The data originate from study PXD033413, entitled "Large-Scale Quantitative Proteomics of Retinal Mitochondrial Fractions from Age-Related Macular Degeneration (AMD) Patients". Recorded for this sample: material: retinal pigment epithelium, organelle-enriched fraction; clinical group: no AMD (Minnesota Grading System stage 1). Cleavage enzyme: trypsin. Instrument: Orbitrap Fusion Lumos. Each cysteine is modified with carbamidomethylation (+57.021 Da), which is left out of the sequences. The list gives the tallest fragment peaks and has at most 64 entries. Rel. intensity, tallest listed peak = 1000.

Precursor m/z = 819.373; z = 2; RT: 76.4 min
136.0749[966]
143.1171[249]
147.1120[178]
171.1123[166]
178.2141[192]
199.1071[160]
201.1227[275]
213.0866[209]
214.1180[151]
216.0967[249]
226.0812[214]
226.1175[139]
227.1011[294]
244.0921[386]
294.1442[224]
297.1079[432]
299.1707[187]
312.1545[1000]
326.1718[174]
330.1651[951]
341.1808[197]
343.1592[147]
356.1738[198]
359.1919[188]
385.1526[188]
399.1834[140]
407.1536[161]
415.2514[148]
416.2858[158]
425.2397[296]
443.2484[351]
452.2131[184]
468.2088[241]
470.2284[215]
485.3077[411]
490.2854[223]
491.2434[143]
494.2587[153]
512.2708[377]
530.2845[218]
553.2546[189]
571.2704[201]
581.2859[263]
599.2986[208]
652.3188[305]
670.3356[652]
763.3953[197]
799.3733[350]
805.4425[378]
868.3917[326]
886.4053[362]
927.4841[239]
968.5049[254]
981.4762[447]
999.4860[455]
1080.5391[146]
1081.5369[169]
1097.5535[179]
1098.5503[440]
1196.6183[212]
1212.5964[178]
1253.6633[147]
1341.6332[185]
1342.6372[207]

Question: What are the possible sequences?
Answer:
1. FAHTNVESLVNEYD | 0.99

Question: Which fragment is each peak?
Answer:
imm(Y) 136.07
y2 297.11
int(ESL-18) 312.15
int(ESL) 330.17
int(NVE) 343.16
b3 356.17
int(NEY) 407.15
b9-18(2+) 491.24
b5-18 553.25
b5 571.27
b6-18 652.32
b6 670.34
b7 799.37
b8-18 868.39
b8 886.41
b9-18 981.48
b9 999.49
b10-18 1080.54
b10-17 1081.54
b10 1098.55
b11 1212.60
b12 1341.63
b12 13C 1342.64

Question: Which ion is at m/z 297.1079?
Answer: For m/z 297.1079, the assignment is y2: the last 2 residues (YD), charge 1+.

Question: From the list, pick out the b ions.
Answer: b3, b5, b6, b7, b8, b9, b10, b11 and b12.

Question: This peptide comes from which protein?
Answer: Protein disulfide-isomerase A3 (PDIA3, P30101), residues 184 to 197.

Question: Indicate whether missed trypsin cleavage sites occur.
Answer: None present.